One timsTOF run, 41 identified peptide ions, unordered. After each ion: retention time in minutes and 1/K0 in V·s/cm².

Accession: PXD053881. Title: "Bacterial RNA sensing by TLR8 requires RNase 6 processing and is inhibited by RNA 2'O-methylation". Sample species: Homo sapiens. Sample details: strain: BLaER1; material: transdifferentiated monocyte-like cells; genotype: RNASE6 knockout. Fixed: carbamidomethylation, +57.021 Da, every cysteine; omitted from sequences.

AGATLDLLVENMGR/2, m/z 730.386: 76.6 min, 1/K0 0.997
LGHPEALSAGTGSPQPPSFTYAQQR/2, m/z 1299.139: 53.3 min, 1/K0 1.310
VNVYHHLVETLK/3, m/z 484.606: 36.1 min, 1/K0 0.831
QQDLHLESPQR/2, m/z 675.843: 17.5 min, 1/K0 0.948
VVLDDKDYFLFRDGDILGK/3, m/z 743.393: 78.6 min, 1/K0 0.965
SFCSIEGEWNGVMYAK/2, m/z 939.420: 74.0 min, 1/K0 1.122
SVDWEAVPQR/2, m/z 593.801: 40.2 min, 1/K0 0.890
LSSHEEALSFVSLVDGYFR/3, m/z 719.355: 88.8 min, 1/K0 0.875
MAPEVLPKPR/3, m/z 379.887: 23.6 min, 1/K0 0.753
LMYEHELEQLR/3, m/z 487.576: 51.7 min, 1/K0 0.761
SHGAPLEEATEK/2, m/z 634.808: 9.0 min, 1/K0 0.888
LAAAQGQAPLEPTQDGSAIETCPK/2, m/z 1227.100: 47.1 min, 1/K0 1.259
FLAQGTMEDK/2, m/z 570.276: 24.7 min, 1/K0 0.897
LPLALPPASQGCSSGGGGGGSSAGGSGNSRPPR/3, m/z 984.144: 42.5 min, 1/K0 1.194
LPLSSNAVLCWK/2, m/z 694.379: 71.0 min, 1/K0 0.999
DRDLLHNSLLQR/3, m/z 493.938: 42.9 min, 1/K0 0.783
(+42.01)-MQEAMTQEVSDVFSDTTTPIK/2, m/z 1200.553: 86.7 min, 1/K0 1.275
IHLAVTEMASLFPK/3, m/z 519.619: 78.5 min, 1/K0 0.832
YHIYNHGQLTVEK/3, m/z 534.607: 21.7 min, 1/K0 0.859
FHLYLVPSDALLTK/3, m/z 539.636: 77.6 min, 1/K0 0.785
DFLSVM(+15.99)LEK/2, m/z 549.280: 65.6 min, 1/K0 0.871
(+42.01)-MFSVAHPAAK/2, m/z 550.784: 42.8 min, 1/K0 0.883
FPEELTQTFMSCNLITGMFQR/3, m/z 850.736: 92.6 min, 1/K0 1.018
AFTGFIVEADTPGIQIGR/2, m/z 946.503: 81.5 min, 1/K0 1.147
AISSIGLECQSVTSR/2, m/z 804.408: 45.1 min, 1/K0 1.024
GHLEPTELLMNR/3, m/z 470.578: 50.4 min, 1/K0 0.763
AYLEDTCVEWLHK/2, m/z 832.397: 60.7 min, 1/K0 1.089
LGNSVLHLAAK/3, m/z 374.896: 30.5 min, 1/K0 0.730
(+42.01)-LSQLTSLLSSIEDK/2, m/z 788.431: 91.7 min, 1/K0 1.053
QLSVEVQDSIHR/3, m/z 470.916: 33.7 min, 1/K0 0.773
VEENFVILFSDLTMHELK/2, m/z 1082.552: 92.3 min, 1/K0 1.290
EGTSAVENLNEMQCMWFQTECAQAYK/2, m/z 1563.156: 84.9 min, 1/K0 1.450
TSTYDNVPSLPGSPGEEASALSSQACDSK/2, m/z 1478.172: 68.1 min, 1/K0 1.399
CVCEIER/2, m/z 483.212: 10.7 min, 1/K0 0.831
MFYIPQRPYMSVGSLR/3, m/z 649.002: 71.6 min, 1/K0 0.859
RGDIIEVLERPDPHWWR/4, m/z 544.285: 72.6 min, 1/K0 0.865
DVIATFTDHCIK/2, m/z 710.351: 56.0 min, 1/K0 0.986
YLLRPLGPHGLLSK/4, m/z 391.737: 53.2 min, 1/K0 0.762
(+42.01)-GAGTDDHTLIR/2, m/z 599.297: 14.7 min, 1/K0 0.916
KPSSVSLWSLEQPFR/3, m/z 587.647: 71.8 min, 1/K0 0.817
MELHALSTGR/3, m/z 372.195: 23.0 min, 1/K0 0.745